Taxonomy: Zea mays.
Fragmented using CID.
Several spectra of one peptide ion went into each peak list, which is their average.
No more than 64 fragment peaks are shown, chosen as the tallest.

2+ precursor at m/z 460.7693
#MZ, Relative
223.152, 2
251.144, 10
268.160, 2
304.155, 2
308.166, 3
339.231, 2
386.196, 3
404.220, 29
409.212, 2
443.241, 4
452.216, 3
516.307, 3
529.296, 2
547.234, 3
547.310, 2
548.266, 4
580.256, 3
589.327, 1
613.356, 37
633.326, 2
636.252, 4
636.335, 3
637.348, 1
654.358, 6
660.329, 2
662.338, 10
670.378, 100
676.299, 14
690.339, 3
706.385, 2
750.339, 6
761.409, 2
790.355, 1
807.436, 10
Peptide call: IHGPIVER - 0.99
Calculated monoisotopic mass: 919.5240 Da
Bonds covered: 5 of 7
Order not fixed by the main ion series: I5-V6, E7-R8
Identified fragments: {"y2": 304.16, "y4": 516.31, "y5": 613.36, "y6": 670.38, "y7": 807.44, "y7(2+)": 404.22, "b2": 251.14, "b3": 308.17, "y3-NH3": 386.20, "a2": 223.15, "internal GPI": 268.16}